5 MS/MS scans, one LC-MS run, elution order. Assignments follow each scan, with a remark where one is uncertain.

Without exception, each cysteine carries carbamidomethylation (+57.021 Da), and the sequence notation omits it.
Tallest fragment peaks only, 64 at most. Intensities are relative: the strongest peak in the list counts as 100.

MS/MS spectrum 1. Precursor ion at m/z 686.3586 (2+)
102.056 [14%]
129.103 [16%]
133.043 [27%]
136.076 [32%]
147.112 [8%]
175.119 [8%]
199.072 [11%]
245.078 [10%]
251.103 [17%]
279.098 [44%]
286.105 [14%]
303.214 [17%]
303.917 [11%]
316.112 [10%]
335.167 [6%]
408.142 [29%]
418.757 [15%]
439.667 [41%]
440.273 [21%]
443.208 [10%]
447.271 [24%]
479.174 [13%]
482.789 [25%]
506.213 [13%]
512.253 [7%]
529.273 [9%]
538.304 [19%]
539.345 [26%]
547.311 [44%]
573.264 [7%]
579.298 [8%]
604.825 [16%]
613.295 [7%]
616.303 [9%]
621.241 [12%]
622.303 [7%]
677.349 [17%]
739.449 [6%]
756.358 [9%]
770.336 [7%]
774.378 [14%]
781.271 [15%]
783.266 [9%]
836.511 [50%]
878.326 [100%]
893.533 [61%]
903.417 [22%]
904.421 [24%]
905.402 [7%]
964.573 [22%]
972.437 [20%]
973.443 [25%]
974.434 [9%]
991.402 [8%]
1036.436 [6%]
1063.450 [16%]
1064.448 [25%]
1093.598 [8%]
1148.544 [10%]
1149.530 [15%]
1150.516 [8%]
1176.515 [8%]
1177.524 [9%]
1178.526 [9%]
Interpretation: YDEAGPSIVHRK
Estimated confidence: 99%
Other possibilities: none close
PTMs: none | Molecular formula: C60H94N18O19 | Calculated mass: 1370.6943 Da | Share of listed intensity explained: 50% | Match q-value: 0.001 | Neutral mass: 1370.703 Da | Residues whose order the peaks leave open: S7-I8
Fragment assignments:
102.056 [14%] [E immonium]
129.103 [16%] [y1-H2O]
133.043 [27%] [unknown]
136.076 [32%] [Y immonium]
147.112 [8%] [y1]
175.119 [8%] [unknown]
199.072 [11%] [unknown]
245.078 [10%] [DE internal]
251.103 [17%] [a2]
279.098 [44%] [b2]
286.105 [14%] [unknown]
303.214 [17%] [y2]
303.917 [11%] [unknown]
316.112 [10%] [DEA internal]
335.167 [6%] [unknown]
408.142 [29%] [b3]
418.757 [15%] [y7++]
439.667 [41%] [unknown]
440.273 [21%] [y3]
443.208 [10%] [unknown]
447.271 [24%] [y8++]
479.174 [13%] [b4]
482.789 [25%] [y9++]
506.213 [13%] [unknown]
512.253 [7%] [unknown]
529.273 [9%] [unknown]
538.304 [19%] [y10-H2O++]
539.345 [26%] [y4]
547.311 [44%] [y10++]
573.264 [7%] [unknown]
579.298 [8%] [unknown]
604.825 [16%] [y11++]
613.295 [7%] [b11++]
616.303 [9%] [unknown]
621.241 [12%] [unknown]
622.303 [7%] [unknown]
677.349 [17%] [precursor-H2O++]
739.449 [6%] [y6]
756.358 [9%] [unknown]
770.336 [7%] [unknown]
774.378 [14%] [unknown]
781.271 [15%] [unknown]
783.266 [9%] [unknown]
836.511 [50%] [y7]
878.326 [100%] [unknown]
893.533 [61%] [y8]
903.417 [22%] [unknown]
904.421 [24%] [unknown]
905.402 [7%] [unknown]
964.573 [22%] [y9]
972.437 [20%] [unknown]
973.443 [25%] [unknown]
974.434 [9%] [unknown]
991.402 [8%] [unknown]
1036.436 [6%] [unknown]
1063.450 [16%] [unknown]
1064.448 [25%] [unknown]
1093.598 [8%] [y10]
1148.544 [10%] [unknown]
1149.530 [15%] [unknown]
1150.516 [8%] [unknown]
1176.515 [8%] [unknown]
1177.524 [9%] [unknown]
1178.526 [9%] [unknown]

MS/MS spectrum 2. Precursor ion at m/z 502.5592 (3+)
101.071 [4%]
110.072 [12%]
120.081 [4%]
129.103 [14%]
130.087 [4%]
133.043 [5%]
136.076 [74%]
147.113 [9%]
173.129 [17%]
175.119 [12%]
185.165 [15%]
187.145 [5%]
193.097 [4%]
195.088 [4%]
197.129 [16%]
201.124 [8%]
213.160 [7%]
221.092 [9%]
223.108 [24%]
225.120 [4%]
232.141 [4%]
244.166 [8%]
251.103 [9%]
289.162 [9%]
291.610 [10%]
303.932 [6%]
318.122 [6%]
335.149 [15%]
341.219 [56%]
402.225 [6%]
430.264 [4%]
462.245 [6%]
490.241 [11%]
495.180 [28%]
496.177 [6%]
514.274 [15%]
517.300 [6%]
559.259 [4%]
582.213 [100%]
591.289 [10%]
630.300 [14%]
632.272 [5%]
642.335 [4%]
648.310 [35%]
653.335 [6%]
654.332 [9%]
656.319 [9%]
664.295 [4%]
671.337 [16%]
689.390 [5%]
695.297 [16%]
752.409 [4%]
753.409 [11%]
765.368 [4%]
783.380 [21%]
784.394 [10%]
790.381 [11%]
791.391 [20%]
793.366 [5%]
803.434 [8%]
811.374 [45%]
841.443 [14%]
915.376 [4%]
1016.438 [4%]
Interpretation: unidentified
Neutral mass: 1504.656 Da

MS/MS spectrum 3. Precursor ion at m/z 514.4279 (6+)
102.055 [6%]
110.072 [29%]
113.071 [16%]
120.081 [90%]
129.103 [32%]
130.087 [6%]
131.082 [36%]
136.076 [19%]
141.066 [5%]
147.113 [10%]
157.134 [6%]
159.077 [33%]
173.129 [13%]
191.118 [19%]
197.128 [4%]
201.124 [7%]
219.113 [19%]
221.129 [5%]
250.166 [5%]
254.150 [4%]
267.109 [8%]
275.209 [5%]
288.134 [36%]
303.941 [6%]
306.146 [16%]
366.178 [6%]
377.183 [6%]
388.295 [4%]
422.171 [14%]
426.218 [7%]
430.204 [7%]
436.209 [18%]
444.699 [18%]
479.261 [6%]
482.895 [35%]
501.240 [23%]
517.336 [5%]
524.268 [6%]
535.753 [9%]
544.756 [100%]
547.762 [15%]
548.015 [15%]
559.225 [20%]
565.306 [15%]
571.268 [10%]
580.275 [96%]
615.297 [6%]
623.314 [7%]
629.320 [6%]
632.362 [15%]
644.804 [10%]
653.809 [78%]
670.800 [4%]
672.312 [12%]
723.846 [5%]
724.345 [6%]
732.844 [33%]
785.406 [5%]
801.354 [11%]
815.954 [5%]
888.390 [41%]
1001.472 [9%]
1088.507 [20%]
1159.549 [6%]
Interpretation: HEVLKEN[Deamidated]GVTHPIDYHTTDYVDEIKK
Estimated confidence: 75%
Other possibilities: HEVLKENGVTHPIDYHTTDYVDEIKK selected as M+1 10%; anything else 15%
A deamidated peptide is hard to tell from a heavier isotope of the unmodified one.
Neutral mass: 3080.524 Da
Fragment assignments (first sequence):
102.055 [6%] [E immonium]
110.072 [29%] [H immonium]
113.071 [16%] [unknown]
120.081 [90%] [unknown]
129.103 [32%] [y1-H2O]
130.087 [6%] [y1-NH3]
131.082 [36%] [unknown]
136.076 [19%] [Y immonium]
141.066 [5%] [unknown]
147.113 [10%] [y1]
157.134 [6%] [unknown]
159.077 [33%] [unknown]
173.129 [13%] [unknown]
191.118 [19%] [unknown]
197.128 [4%] [unknown]
201.124 [7%] [unknown]
219.113 [19%] [unknown]
221.129 [5%] [unknown]
250.166 [5%] [y4-H2O++]
254.150 [4%] [unknown]
267.109 [8%] [b2]
275.209 [5%] [y2]
288.134 [36%] [unknown]
303.941 [6%] [unknown]
306.146 [16%] [unknown]
366.178 [6%] [b3]
377.183 [6%] [unknown]
388.295 [4%] [y3]
422.171 [14%] [unknown]
426.218 [7%] [b7++]
430.204 [7%] [unknown]
436.209 [18%] [unknown]
444.699 [18%] [unknown]
479.261 [6%] [b4]
482.895 [35%] [unknown]
501.240 [23%] [unknown]
517.336 [5%] [y4]
524.268 [6%] [b14+++]
535.753 [9%] [unknown]
544.756 [100%] [unknown]
547.762 [15%] [unknown]
548.015 [15%] [unknown]
559.225 [20%] [unknown]
565.306 [15%] [unknown]
571.268 [10%] [unknown]
580.275 [96%] [unknown]
615.297 [6%] [unknown]
623.314 [7%] [b11++]
629.320 [6%] [unknown]
632.362 [15%] [y5]
644.804 [10%] [unknown]
653.809 [78%] [unknown]
670.800 [4%] [unknown]
672.312 [12%] [unknown]
723.846 [5%] [unknown]
724.345 [6%] [unknown]
732.844 [33%] [unknown]
785.406 [5%] [unknown]
801.354 [11%] [unknown]
815.954 [5%] [unknown]
888.390 [41%] [unknown]
1001.472 [9%] [unknown]
1088.507 [20%] [unknown]
1159.549 [6%] [unknown]

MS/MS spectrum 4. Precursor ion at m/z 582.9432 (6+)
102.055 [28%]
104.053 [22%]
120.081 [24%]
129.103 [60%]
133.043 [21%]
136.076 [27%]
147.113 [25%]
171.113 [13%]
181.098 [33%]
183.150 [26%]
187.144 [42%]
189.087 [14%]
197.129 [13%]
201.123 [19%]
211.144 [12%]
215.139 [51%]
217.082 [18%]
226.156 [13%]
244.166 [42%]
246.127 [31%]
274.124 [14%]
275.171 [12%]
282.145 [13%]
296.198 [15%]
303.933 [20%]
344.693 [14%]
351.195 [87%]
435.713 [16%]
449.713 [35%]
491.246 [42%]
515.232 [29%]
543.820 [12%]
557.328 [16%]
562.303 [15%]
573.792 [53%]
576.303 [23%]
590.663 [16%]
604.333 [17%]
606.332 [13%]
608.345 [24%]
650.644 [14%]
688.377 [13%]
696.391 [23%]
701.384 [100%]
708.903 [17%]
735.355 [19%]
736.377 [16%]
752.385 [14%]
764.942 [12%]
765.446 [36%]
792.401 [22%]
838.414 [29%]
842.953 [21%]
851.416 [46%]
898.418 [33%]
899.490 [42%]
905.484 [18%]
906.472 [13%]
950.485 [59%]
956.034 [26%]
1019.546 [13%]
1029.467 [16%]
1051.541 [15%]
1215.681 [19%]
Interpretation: RPHETGGYMLECLCLGN[Deamidated]GKGEWTCKPIAEK
Estimated confidence: 55%
Other possibilities: anything else 45%
Neutral mass: 3491.616 Da
Fragment assignments:
102.055 [28%] [E immonium]
104.053 [22%] [M immonium]
120.081 [24%] [unknown]
129.103 [60%] [y1-H2O]
133.043 [21%] [C(cam) immonium]
136.076 [27%] [Y immonium]
147.113 [25%] [y1]
171.113 [13%] [unknown]
181.098 [33%] [unknown]
183.150 [26%] [unknown]
187.144 [42%] [unknown]
189.087 [14%] [unknown]
197.129 [13%] [unknown]
201.123 [19%] [unknown]
211.144 [12%] [unknown]
215.139 [51%] [unknown]
217.082 [18%] [unknown]
226.156 [13%] [unknown]
244.166 [42%] [unknown]
246.127 [31%] [unknown]
274.124 [14%] [unknown]
275.171 [12%] [unknown]
282.145 [13%] [unknown]
296.198 [15%] [unknown]
303.933 [20%] [unknown]
344.693 [14%] [unknown]
351.195 [87%] [unknown]
435.713 [16%] [unknown]
449.713 [35%] [b8++]
491.246 [42%] [unknown]
515.232 [29%] [b9++]
543.820 [12%] [unknown]
557.328 [16%] [y5]
562.303 [15%] [unknown]
573.792 [53%] [unknown]
576.303 [23%] [unknown]
590.663 [16%] [unknown]
604.333 [17%] [unknown]
606.332 [13%] [unknown]
608.345 [24%] [unknown]
650.644 [14%] [unknown]
688.377 [13%] [unknown]
696.391 [23%] [unknown]
701.384 [100%] [unknown]
708.903 [17%] [unknown]
735.355 [19%] [b7]
736.377 [16%] [unknown]
752.385 [14%] [y13++]
764.942 [12%] [unknown]
765.446 [36%] [unknown]
792.401 [22%] [unknown]
838.414 [29%] [y15++]
842.953 [21%] [unknown]
851.416 [46%] [unknown]
898.418 [33%] [b8]
899.490 [42%] [unknown]
905.484 [18%] [unknown]
906.472 [13%] [unknown]
950.485 [59%] [unknown]
956.034 [26%] [unknown]
1019.546 [13%] [unknown]
1029.467 [16%] [b9]
1051.541 [15%] [unknown]
1215.681 [19%] [unknown]

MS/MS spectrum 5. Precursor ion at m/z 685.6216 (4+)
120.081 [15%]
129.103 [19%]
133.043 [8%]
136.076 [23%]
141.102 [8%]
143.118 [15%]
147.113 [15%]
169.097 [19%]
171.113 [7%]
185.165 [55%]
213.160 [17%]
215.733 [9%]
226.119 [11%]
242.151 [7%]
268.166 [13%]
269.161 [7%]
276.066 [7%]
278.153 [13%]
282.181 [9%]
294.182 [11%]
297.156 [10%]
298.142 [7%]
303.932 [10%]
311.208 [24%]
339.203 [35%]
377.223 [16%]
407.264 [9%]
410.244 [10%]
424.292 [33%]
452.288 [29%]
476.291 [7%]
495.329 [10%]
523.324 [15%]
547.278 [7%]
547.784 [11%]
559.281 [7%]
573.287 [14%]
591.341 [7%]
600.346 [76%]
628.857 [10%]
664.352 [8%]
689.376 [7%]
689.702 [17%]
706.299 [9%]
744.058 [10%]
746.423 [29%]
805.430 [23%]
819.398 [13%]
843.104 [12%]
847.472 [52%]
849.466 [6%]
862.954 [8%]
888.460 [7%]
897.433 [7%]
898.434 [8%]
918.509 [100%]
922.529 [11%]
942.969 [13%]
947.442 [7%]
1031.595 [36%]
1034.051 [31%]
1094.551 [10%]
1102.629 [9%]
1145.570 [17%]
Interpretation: LVN[Ammonia-loss]SLYPEGSKPVKVPENPPSMVFK
Estimated confidence: 35%
Other possibilities: anything else 65%
Neutral mass: 2738.457 Da
Fragment assignments:
120.081 [15%] [F immonium]
129.103 [19%] [y1-H2O]
133.043 [8%] [unknown]
136.076 [23%] [Y immonium]
141.102 [8%] [unknown]
143.118 [15%] [unknown]
147.113 [15%] [y1]
169.097 [19%] [unknown]
171.113 [7%] [unknown]
185.165 [55%] [a2]
213.160 [17%] [b2]
215.733 [9%] [unknown]
226.119 [11%] [unknown]
242.151 [7%] [unknown]
268.166 [13%] [unknown]
269.161 [7%] [unknown]
276.066 [7%] [unknown]
278.153 [13%] [unknown]
282.181 [9%] [a3]
294.182 [11%] [y2]
297.156 [10%] [y5-H2O++]
298.142 [7%] [N[Ammonia-loss]SL internal]
303.932 [10%] [unknown]
311.208 [24%] [unknown]
339.203 [35%] [unknown]
377.223 [16%] [unknown]
407.264 [9%] [unknown]
410.244 [10%] [unknown]
424.292 [33%] [PVKV internal]
452.288 [29%] [unknown]
476.291 [7%] [unknown]
495.329 [10%] [unknown]
523.324 [15%] [unknown]
547.278 [7%] [unknown]
547.784 [11%] [unknown]
559.281 [7%] [unknown]
573.287 [14%] [y10++]
591.341 [7%] [unknown]
600.346 [76%] [unknown]
628.857 [10%] [unknown]
664.352 [8%] [unknown]
689.376 [7%] [unknown]
689.702 [17%] [y19+++]
706.299 [9%] [unknown]
744.058 [10%] [y20+++]
746.423 [29%] [unknown]
805.430 [23%] [y7]
819.398 [13%] [unknown]
843.104 [12%] [y23+++]
847.472 [52%] [unknown]
849.466 [6%] [unknown]
862.954 [8%] [unknown]
888.460 [7%] [unknown]
897.433 [7%] [unknown]
898.434 [8%] [unknown]
918.509 [100%] [unknown]
922.529 [11%] [unknown]
942.969 [13%] [unknown]
947.442 [7%] [unknown]
1031.595 [36%] [unknown]
1034.051 [31%] [y19++]
1094.551 [10%] [unknown]
1102.629 [9%] [unknown]
1145.570 [17%] [y10]

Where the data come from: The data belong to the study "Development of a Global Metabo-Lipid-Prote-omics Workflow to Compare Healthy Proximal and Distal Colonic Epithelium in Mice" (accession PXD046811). Biological source: Mus musculus. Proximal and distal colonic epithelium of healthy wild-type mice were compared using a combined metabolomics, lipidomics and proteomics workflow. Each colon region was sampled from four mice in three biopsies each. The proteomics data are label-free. Experimental condition: genotype: wild type; health: healthy. Protein digestion was performed with trypsin. MS/MS on Q Exactive HF-X, fragmentation by HCD.